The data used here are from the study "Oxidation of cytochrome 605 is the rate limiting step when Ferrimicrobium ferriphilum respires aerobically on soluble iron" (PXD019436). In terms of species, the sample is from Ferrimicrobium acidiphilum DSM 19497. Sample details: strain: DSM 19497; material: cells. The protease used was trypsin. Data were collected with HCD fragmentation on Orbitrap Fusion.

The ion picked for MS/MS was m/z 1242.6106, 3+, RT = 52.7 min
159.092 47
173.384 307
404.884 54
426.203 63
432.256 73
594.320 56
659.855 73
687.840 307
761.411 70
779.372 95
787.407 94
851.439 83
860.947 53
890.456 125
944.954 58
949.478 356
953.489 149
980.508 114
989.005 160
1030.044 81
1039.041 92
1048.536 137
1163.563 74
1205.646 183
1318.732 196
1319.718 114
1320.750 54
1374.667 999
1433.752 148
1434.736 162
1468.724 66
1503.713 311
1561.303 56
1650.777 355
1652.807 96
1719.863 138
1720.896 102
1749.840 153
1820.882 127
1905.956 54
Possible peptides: {"RLFNMVETTILDGTQWAVFEPNDVGLW(+31.99)EGVTR": "85%", "other": "15%"}
Chemical formula: C167H253N43O52S; Calculated mass: 3724.8195 Da; Error: -2.6 ppm; Bond coverage: 16 of 31; Protein match: Phage tail sheath protein (FEAC_28460, A0A0D8FR14); Residues: 420-451; Observed mass: 3724.810 Da; Order not fixed by the main ion series: R1-V6, T8-I10, G13-Q15, P21-N22, G25-L26, W27-E28, G29-R32
Ion assignments: 159.092 = immonium W, 432.256 = y4, 594.320 = b10-H2O++, 659.855 = b11++, 687.840 = y12++, 761.411 = b6, 779.372 = y6, 787.407 = b14-H2O++, 851.439 = b15-H2O++, 890.456 = b7, 944.954 = b16-NH3++, 949.478 = y8, 953.489 = b16++, 989.005 = b17++, 1048.536 = y9, 1163.563 = y10, 1205.646 = b10, 1318.732 = b11, 1374.667 = y12, 1433.752 = b12, 1503.713 = y13, 1650.777 = y14, 1719.863 = b15, 1749.840 = y15, 1820.882 = y16, 1905.956 = b16